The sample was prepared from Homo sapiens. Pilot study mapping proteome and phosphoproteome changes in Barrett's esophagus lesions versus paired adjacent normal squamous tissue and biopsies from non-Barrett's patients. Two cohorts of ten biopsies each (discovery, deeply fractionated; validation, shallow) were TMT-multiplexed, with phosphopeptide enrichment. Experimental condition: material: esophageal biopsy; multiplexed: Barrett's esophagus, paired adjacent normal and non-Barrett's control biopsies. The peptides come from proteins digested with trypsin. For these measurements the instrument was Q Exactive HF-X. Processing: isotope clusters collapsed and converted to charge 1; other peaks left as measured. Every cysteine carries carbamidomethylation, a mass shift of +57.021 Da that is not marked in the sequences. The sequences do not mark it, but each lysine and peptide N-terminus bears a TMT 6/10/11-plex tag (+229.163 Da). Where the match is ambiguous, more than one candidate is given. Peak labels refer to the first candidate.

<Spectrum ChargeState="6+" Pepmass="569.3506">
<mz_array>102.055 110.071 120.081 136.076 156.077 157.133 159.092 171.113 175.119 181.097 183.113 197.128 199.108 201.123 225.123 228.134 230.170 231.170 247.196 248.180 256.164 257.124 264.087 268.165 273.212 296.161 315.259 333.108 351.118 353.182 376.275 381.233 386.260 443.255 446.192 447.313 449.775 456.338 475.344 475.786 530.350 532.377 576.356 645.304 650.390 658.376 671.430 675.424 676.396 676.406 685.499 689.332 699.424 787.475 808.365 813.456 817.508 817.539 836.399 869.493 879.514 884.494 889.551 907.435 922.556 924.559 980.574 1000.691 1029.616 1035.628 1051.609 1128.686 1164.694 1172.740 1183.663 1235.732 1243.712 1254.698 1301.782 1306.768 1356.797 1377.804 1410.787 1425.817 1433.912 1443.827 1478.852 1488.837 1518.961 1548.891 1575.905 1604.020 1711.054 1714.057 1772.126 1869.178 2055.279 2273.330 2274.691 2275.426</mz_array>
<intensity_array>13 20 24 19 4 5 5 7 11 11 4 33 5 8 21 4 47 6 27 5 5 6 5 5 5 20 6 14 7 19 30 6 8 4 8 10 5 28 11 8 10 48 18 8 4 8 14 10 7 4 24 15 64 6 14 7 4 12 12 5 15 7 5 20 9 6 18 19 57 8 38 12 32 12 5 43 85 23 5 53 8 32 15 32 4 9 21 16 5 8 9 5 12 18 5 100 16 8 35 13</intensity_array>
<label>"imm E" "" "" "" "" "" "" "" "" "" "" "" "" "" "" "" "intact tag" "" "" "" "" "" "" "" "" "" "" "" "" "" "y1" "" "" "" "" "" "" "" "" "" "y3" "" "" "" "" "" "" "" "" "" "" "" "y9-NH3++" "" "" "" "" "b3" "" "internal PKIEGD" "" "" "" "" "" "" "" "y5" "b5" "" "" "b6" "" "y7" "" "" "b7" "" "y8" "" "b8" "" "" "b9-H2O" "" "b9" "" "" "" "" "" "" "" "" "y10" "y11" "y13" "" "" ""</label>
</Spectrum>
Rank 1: VKMPDVDISVPKIEGDLKGPK, probability 99%
Modified residues: only the fixed ones | Chemical formula: C141[13C]20H273N30[15N]5O41S | Theoretical neutral mass: 3410.0597 Da | Precursor mass error: +0.1 ppm | Matched intensity: 33% | Backbone bonds with an ion: 13 of 20 | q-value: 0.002 | Source protein: Neuroblast differentiation-associated protein AHNAK (AHNAK, Q09666) | Residues: 5143-5163 | Precursor neutral mass: 3410.060 Da | Order not fixed by the main ion series: V1-M3, P4-D5, K12-I13, G15-D16, L17-K18, G19-P20